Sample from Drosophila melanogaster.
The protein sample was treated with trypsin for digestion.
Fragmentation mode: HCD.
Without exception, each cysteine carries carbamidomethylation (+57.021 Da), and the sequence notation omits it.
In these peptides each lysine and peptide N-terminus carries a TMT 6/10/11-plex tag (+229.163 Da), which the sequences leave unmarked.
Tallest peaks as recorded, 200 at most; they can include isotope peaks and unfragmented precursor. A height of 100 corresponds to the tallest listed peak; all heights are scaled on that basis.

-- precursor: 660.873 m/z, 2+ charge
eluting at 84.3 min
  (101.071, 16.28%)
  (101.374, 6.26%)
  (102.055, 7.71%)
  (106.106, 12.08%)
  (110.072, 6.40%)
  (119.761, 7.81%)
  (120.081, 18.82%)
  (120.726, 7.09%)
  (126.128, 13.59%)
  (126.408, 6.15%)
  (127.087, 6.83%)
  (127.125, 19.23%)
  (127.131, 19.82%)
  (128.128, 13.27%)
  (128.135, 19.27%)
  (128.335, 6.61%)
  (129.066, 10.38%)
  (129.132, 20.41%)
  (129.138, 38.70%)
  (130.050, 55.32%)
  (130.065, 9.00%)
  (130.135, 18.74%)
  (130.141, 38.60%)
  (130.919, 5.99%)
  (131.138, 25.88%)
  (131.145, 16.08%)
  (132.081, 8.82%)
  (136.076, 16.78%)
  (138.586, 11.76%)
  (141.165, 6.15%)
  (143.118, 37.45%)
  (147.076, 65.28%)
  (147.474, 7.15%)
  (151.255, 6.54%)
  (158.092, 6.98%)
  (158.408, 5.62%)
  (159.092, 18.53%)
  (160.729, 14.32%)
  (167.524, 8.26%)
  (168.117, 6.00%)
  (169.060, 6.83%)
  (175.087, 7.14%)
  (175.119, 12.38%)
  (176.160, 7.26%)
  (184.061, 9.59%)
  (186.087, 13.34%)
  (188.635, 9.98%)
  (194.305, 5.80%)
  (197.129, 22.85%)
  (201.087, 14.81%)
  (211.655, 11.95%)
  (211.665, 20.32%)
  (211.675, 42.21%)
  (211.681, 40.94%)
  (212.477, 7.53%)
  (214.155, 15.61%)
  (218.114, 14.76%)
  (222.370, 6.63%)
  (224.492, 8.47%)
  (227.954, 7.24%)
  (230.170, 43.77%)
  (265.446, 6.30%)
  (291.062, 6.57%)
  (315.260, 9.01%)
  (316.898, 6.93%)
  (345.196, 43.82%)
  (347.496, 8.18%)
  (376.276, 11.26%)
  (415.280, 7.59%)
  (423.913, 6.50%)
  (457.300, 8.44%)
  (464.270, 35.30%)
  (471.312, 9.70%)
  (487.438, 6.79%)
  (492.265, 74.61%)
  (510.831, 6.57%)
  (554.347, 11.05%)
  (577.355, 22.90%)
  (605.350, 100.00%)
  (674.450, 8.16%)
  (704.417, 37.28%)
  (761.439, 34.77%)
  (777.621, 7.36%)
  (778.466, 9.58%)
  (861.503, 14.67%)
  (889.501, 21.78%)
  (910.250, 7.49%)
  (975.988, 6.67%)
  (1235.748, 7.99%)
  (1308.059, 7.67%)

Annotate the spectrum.
101.071 imm. Q, 120.081 imm. F, 126.128 tag reporter, 127.125 tag reporter, 127.131 tag reporter, 128.128 tag reporter, 128.135 tag reporter, 129.066 y1-H2O, 129.132 tag reporter, 129.138 tag reporter, 130.135 tag reporter, 130.141 tag reporter, 131.138 tag reporter, 131.145 tag reporter, 147.076 y1, 158.092 GQ-CO internal, 186.087 GQ internal, 201.087 y2-NH3, 218.114 y2, 230.170 tag ion, 345.196 b1, 464.270 a2, 492.265 b2, 577.355 a3, 605.350 b3, 704.417 b4, 761.439 b5, 861.503 a6, 889.501 b6

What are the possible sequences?
  DFLVGQLTAQ - almost certain, 99%

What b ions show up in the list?
b1, b2, b3, b4, b5 and b6.

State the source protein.
DNA topoisomerase 2 (Top2, P15348), residues 1017 to 1026.

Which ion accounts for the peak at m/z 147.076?
At m/z 147.076 the ion is y1, which denotes the last residue (Q), charge 1+.